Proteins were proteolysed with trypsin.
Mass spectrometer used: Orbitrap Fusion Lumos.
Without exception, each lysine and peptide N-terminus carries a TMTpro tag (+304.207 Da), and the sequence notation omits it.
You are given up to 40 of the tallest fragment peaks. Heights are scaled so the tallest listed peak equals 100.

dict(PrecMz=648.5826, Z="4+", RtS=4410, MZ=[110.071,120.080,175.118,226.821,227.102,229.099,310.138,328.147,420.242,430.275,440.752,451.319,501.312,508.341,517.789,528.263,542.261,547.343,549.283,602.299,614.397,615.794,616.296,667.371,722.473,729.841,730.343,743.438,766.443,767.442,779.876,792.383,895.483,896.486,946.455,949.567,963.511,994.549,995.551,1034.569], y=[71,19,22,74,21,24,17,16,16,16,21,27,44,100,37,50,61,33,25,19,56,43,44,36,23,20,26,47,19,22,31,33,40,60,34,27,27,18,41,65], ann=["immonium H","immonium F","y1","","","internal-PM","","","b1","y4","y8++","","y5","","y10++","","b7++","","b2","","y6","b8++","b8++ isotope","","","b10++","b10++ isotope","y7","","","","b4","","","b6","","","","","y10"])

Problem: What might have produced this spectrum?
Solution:
  DEWGPGHFPMVPGHEIAGVVR, 99%
Further peaks fit a co-eluting peptide: FSQVEVPETLGK, charge 3, m/z 648.04; its peaks: y1 = 451.319, y2 = 508.341, b3 = 667.371, y4 = 722.473, b4 = 766.443, b5 = 895.483, b6 = 994.549